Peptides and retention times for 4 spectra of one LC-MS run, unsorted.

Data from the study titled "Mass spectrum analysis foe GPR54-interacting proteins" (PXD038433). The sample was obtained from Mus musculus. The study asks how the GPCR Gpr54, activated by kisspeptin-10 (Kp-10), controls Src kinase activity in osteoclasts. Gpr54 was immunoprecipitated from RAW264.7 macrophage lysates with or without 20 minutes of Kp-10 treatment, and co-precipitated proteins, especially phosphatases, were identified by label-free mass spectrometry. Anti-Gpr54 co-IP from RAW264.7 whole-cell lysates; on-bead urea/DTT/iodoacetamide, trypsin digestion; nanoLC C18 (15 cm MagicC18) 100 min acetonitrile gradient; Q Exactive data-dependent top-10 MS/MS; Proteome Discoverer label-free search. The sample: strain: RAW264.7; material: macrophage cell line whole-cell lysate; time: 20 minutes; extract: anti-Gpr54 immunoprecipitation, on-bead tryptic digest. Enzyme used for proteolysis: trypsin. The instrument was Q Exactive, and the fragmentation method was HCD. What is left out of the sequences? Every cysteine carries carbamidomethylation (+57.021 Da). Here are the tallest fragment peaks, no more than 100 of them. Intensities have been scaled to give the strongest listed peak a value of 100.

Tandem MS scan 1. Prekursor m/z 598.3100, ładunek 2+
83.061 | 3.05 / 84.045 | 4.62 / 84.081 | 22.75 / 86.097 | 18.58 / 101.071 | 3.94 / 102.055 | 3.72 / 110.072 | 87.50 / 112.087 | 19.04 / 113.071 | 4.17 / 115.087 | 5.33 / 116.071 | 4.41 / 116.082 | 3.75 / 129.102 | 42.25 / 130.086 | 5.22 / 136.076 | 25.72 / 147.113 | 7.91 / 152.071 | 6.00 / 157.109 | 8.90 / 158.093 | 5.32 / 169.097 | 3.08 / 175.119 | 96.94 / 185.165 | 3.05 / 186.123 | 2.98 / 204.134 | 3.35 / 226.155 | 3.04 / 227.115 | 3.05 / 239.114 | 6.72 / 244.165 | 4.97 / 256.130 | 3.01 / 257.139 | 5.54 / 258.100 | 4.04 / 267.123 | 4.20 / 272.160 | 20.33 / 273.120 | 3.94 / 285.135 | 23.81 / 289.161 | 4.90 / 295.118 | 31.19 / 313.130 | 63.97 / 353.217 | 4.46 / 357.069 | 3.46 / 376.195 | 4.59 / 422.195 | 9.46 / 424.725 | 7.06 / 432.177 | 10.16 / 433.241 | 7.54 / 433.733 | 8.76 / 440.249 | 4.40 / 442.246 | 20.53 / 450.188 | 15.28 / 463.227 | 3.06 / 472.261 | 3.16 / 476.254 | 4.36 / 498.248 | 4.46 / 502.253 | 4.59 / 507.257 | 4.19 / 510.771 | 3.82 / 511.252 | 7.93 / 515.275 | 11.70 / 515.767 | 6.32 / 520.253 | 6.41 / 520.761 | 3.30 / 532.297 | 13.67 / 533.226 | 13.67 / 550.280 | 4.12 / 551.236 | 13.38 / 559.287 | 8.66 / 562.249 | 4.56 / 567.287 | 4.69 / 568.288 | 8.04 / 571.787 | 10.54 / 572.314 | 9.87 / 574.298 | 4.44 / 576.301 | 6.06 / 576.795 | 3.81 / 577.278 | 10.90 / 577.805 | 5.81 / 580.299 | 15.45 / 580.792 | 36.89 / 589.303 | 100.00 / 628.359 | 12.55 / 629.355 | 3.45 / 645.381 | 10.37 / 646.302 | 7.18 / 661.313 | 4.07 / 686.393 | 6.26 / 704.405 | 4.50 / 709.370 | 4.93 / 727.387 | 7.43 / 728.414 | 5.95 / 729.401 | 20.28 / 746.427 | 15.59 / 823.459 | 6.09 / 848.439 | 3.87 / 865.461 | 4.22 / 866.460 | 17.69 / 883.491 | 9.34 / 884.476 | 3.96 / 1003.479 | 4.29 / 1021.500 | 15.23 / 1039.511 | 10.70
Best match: [Formyl]-FHHTIGGSRR - probable, 85%
Peaks accounted for:
- 86.097: immonium L/I
- 110.072: immonium H
- 112.087: immonium R-NH3
- 157.109: y_1-H2O
- 158.093: y_1-NH3
- 175.119: y_1
- 239.114: internal HT
- 272.160: internal TIG
- 285.135: a_2
- 295.118: b_2-H2O
- 313.130: b_2
- 422.195: a_3
- 432.177: b_3-H2O
- 433.241: y_8-H2O^2
- 433.733: y_8-NH3^2
- 442.246: y_8^2
- 450.188: b_3
- 510.771: y_9^2
- 511.252: b_9^2
- 515.275: y_5-NH3
- 532.297: y_5
- 533.226: b_4-H2O
- 551.236: b_4
- 589.303: prec-H2O^2
- 628.359: y_6-NH3
- 645.381: y_6
- 728.414: y_7-H2O
- 729.401: y_7-NH3
- 746.427: y_7
- 866.460: y_8-NH3
- 883.491: y_8
- 1003.479: b_9-H2O
- 1021.500: b_9
Eluted at 9.4 min

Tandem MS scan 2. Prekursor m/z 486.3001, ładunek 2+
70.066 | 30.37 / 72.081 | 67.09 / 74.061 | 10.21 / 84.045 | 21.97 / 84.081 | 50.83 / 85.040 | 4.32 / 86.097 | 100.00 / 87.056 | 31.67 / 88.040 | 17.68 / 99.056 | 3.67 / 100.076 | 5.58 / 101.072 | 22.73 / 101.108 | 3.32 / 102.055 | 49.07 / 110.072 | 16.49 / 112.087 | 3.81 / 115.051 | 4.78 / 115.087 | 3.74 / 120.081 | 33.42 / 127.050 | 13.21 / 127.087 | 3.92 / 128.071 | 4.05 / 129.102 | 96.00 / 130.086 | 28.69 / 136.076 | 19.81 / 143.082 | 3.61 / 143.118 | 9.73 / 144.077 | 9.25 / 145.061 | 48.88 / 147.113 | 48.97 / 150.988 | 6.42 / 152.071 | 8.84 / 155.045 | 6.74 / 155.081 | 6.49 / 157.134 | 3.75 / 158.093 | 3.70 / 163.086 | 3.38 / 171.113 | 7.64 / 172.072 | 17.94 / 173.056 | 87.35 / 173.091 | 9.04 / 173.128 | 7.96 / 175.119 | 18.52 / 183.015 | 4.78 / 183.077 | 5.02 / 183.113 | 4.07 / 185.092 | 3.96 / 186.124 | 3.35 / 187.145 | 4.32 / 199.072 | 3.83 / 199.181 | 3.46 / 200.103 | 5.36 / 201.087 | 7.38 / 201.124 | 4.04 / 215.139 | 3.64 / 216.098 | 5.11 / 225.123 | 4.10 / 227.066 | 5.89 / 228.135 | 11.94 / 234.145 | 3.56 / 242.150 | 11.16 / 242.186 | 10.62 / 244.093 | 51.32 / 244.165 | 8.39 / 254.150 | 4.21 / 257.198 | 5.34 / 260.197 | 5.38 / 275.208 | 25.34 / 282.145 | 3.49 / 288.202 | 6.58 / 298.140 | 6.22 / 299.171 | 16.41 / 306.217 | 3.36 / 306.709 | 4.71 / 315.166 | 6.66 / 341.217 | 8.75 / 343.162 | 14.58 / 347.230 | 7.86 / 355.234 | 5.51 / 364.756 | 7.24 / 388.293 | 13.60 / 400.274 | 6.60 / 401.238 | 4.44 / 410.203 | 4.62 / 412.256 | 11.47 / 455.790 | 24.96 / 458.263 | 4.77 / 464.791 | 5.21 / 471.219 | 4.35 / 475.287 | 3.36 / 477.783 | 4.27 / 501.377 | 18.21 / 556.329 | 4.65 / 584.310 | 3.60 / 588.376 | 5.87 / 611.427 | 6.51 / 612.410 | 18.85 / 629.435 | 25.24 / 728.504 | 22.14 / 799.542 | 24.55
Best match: [Carbamyl]-EAVQLLKK - probable, 90%
Peaks accounted for:
- 72.081: immonium V
- 84.045: immonium E-H2O
- 84.081: immonium K-NH3
- 86.097: immonium L/I
- 101.072: immonium Q
- 101.108: immonium K
- 102.055: immonium E
- 129.102: y_1-H2O
- 130.086: y_1-NH3
- 143.118: internal AV-CO
- 145.061: a_1
- 147.113: y_1
- 171.113: internal AV
- 173.056: b_1
- 216.098: a_2
- 228.135: internal VQ
- 242.150: internal QL
- 242.186: internal LK
- 244.093: b_2
- 257.198: y_2-H2O
- 275.208: y_2
- 299.171: internal AVQ
- 306.709: y_5-NH3^2
- 315.166: a_3
- 341.217: internal VQL
- 343.162: b_3
- 355.234: internal QLL
- 364.756: y_6^2
- 388.293: y_3
- 400.274: y_7^2
- 412.256: internal AVQL
- 471.219: b_4
- 477.783: prec-NH3^2
- 501.377: y_4
- 584.310: b_5
- 612.410: y_5-NH3
- 629.435: y_5
- 728.504: y_6
- 799.542: y_7
Eluted at 27.2 min

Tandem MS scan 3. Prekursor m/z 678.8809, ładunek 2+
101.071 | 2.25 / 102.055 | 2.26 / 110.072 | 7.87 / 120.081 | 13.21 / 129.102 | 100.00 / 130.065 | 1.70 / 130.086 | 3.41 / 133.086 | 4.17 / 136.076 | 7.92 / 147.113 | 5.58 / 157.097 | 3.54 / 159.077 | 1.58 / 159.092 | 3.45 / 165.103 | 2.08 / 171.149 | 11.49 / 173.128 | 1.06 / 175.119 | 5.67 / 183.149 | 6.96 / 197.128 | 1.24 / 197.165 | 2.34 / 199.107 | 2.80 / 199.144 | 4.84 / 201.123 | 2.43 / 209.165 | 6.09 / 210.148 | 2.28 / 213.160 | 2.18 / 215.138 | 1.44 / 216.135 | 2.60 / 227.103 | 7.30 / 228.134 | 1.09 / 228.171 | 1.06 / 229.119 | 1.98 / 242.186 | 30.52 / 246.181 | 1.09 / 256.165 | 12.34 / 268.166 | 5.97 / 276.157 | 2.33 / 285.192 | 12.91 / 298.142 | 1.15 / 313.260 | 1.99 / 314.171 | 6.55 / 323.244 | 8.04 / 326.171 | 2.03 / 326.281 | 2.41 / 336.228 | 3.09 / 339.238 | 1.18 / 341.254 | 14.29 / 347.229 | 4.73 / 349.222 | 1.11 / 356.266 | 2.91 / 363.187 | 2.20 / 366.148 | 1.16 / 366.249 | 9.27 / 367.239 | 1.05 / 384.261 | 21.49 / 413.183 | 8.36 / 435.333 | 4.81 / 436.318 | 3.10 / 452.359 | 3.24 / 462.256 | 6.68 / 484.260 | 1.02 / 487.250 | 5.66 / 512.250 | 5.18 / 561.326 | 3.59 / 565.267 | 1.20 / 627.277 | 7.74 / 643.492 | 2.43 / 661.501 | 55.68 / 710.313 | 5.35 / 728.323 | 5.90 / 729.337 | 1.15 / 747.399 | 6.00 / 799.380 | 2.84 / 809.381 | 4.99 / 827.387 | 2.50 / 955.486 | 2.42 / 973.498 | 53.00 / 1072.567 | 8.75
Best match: [Carbamyl]-LKVPEWVDTVK - probable, 85%
Peaks accounted for:
- 102.055: immonium E
- 129.102: a_1
- 130.086: y_1-NH3
- 147.113: y_1
- 157.097: b_1
- 159.092: immonium W
- 173.128: internal TV-CO
- 197.128: internal VP
- 199.107: internal PE-CO
- 201.123: internal TV
- 227.103: internal PE
- 228.171: y_2-H2O
- 246.181: y_2
- 268.166: b_2-NH3
- 285.192: b_2
- 326.171: internal VPE
- 347.229: y_3
- 356.266: a_3
- 366.249: b_3-H2O
- 384.261: b_3
- 413.183: internal PEW
- 462.256: y_4
- 487.250: y_8^2
- 512.250: internal VPEW
- 561.326: y_5
- 627.277: internal PEWVD
- 728.323: internal PEWVDT
- 747.399: y_6
- 955.486: y_8-H2O
- 973.498: y_8
- 1072.567: y_9
Eluted at 44.0 min

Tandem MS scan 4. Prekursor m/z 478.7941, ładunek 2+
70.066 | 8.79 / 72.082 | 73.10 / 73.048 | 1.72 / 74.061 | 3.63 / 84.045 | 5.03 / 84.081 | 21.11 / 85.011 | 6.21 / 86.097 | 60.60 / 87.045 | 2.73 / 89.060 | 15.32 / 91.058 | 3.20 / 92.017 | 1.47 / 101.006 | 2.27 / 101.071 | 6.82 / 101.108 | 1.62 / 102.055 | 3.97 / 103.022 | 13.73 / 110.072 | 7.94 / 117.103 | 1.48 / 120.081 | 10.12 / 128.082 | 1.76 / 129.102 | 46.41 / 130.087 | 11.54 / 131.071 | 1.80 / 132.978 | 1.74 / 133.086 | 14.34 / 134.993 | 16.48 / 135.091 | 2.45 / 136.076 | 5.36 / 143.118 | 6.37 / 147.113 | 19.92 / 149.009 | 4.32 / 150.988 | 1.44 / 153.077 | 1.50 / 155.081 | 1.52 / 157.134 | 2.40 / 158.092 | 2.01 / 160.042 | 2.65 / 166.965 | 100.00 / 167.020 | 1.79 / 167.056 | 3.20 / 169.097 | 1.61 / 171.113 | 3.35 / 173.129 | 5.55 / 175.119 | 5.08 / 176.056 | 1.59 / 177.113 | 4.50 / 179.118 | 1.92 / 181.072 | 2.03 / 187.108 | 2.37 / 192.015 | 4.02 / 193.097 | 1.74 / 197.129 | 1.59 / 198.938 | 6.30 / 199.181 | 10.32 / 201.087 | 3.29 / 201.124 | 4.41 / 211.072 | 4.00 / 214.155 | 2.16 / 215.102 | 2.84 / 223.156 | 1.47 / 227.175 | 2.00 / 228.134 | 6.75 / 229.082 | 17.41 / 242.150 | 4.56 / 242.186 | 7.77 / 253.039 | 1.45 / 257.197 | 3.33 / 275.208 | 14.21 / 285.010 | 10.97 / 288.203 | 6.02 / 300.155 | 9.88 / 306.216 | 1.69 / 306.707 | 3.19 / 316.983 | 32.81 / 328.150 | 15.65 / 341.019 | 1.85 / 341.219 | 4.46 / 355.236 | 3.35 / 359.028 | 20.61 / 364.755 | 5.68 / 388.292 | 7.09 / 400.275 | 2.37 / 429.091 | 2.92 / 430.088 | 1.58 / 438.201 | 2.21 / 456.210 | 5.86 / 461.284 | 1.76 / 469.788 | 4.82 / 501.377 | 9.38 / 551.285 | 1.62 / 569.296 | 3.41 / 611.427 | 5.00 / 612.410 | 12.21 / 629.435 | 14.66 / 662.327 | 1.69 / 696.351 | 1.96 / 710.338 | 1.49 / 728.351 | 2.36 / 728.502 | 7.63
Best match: [Formyl]-EAVQLLKK - probable, 85%
Peaks accounted for:
- 72.082: immonium V
- 84.045: immonium E-H2O
- 84.081: immonium K-NH3
- 86.097: immonium L/I
- 101.071: immonium Q
- 101.108: immonium K
- 102.055: immonium E
- 129.102: y_1-H2O
- 130.087: y_1-NH3
- 147.113: y_1
- 201.087: a_2
- 211.072: b_2-H2O
- 229.082: b_2
- 257.197: y_2-H2O
- 275.208: y_2
- 300.155: a_3
- 306.707: y_5-NH3^2
- 328.150: b_3
- 341.219: internal VQL
- 355.236: internal QLL
- 364.755: y_6^2
- 388.292: y_3
- 400.275: y_7^2
- 438.201: b_4-H2O
- 456.210: b_4
- 469.788: prec-H2O^2
- 501.377: y_4
- 551.285: b_5-H2O
- 569.296: b_5
- 612.410: y_5-NH3
- 629.435: y_5
- 728.502: y_6
Eluted at 26.4 min